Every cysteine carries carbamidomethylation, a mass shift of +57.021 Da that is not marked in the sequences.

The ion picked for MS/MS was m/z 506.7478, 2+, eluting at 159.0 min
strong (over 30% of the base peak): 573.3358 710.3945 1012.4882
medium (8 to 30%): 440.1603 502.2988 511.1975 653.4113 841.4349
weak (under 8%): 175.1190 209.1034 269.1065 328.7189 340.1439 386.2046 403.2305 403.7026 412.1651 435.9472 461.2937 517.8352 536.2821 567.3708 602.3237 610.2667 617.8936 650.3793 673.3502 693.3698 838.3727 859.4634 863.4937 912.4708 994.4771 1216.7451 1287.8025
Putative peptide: [Acetyl]-MAEHVLDR, probability 65%; alternatively [Acetyl]-MEAHVLDR, probability 20%
Labelled peaks under the best match: [(175.1190, "y1+"), (386.2046, "y3-NH3+"), (403.2305, "y3+"), (502.2988, "y4+"), (511.1975, "b4+"), (610.2667, "b5+"), (838.3727, "b7+"), (1012.4882, "parent+")]

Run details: Organism of origin: Physcomitrium patens. The proteins underwent trypsin digestion. These spectra were measured on LTQ Orbitrap Velos.